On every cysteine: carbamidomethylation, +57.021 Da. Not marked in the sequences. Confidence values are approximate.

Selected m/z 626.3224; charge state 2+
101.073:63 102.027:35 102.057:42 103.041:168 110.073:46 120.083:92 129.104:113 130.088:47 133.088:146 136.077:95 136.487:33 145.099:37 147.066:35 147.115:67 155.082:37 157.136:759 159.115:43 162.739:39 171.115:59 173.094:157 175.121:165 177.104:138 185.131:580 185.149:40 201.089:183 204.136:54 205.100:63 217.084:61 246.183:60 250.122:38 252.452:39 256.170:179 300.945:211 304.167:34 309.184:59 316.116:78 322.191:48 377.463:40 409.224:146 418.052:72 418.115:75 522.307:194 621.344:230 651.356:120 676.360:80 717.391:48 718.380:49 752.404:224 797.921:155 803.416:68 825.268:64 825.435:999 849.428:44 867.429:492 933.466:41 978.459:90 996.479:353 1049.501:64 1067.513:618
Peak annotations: 102.057 is immonium E, 120.083 is immonium F, 157.136 is a2, 173.094 is internal AE-CO, 175.121 is y1, 185.131 is b2, 201.089 is internal AE, 217.084 is internal DT, 256.170 is b3, 316.116 is internal AED, 322.191 is y2, 409.224 is y3, 522.307 is y4, 651.356 is y5, 752.404 is y6, 849.428 is y7-H2O, 867.429 is y7, 978.459 is y8-H2O, 996.479 is y8, 1049.501 is y9-H2O, 1067.513 is y9
Best candidate: ALAEDTEISFR
P(correct): 99%
Formula: C54H86N14O20
Calculated mass: 1250.6143 Da
Bond coverage: 9 of 10

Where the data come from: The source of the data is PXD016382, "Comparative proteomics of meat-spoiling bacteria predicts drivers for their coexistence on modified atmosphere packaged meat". Sample details: material: bacterial cells; medium: meat simulation medium; time: exponential growth phase. The proteins were cleaved with trypsin. The spectra come from Q Exactive HF-X, and fragmentation was by HCD.